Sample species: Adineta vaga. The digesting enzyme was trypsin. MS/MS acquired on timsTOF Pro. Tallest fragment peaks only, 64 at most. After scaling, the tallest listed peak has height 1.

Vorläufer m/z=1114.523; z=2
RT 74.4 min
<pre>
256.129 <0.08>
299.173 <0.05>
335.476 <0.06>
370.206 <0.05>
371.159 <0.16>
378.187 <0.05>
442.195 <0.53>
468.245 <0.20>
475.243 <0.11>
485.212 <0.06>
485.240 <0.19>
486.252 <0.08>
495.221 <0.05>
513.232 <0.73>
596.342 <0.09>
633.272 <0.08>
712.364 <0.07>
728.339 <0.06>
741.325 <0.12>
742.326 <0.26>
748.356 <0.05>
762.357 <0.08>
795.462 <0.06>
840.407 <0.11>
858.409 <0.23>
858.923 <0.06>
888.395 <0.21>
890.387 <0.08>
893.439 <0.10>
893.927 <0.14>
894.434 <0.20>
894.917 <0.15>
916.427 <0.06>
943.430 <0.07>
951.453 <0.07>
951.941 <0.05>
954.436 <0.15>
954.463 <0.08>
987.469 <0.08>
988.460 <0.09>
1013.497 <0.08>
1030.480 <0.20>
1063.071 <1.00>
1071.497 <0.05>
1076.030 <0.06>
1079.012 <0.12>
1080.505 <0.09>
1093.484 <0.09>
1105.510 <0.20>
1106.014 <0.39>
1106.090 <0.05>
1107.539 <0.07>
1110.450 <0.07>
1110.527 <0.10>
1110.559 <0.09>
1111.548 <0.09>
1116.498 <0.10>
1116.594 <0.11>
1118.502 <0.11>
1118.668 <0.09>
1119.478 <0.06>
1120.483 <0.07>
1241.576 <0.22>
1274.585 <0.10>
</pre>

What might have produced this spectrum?
APSADAPMFVMGVNEDKYTGK
How sure: 99%

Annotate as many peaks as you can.
468.245 y4 | 596.342 y5 | 840.407 y7 | 954.463 y8 | 1110.527 y10 | 1241.576 y11 | 858.409 y15^2+ | 893.927 y16^2+ | 951.453 y17^2+ | 1030.480 y19^2+ | 1079.012 y20^2+ | 256.129 b3 | 442.195 b5 | 513.232 b6 | 741.325 b8 | 888.395 b9 | 987.469 b10 | 1118.502 b11 | 1274.585 b13 | 495.221 b6-H2O | 485.240 a6 | 1105.510 precursor-H2O^2+ | 1106.014 precursor-NH3^2+ | 371.159 internal PSAD | 378.187 internal MFV | 894.434 y16^2+ 13C

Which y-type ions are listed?
y4, y5, y7, y8, y10, y11, y15, y16, y17, y19 and y20.

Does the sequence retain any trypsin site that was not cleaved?
Yes: after K17 (1 in all).

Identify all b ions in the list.
b3, b5, b6, b8, b9, b10, b11 and b13.